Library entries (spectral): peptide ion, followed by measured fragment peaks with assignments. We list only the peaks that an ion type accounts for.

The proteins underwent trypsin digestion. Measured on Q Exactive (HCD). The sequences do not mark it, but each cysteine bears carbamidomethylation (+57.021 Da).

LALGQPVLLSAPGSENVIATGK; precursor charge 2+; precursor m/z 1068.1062
[157.134, 7][a(2)] [173.128, 16][int. LS-CO] [185.128, 14][b(2)] [197.128, 8][int. PV] [201.123, 10][int. LS]
[204.134, 7][y(2)] [242.149, 6][int. ALG] [298.213, 8][b(3)] [299.171, 22][int. LGQ] [305.181, 9][y(3)]
[310.212, 13][int. PVL] [325.187, 6][int. QPV] [355.233, 6][b(4)] [370.209, 19][int. ALGQ] [376.220, 14][y(4)]
[423.296, 10][int. PVLL] [438.272, 11][int. QPVL] [455.298, 10][a(5)] [466.267, 10][b(5)-NH3] [483.293, 27][b(5)]
[489.304, 12][y(5)] [679.415, 13][b(7)] [792.499, 19][b(8)] [826.966, 14][y(17)++] [905.585, 11][b(9)]
[918.486, 6][y(9)] [1072.563, 100][y(11)] [1143.599, 31][y(12)] [1230.636, 72][y(13)] [1343.719, 40][y(14)]
[1456.800, 26][y(15)] [1652.925, 72][y(17)]
Reliability: near certain

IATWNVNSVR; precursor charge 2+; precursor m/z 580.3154
[86.097, 100][L/I immonium] [87.056, 4][N immonium] [145.097, 4][int. AT-CO] [157.134, 23][a(2)] [159.092, 14][W immonium]
[173.092, 6][int. AT] [175.119, 21][y(1)] [185.128, 27][b(2)] [260.139, 14][int. TW-CO] [268.165, 5][b(3)-H2O]
[286.176, 10][b(3)] [288.135, 10][int. TW] [361.218, 4][y(3)] [429.215, 5][y(7)-NH3++] [475.261, 24][y(4)]
[479.249, 6][y(8)-H2O++] [514.768, 9][y(9)-H2O++] [571.314, 7][prec-H2O++] [574.331, 20][y(5)] [688.374, 57][y(6)]
[874.452, 25][y(7)] [975.501, 26][y(8)] [1046.543, 15][y(9)]
Reliability: near certain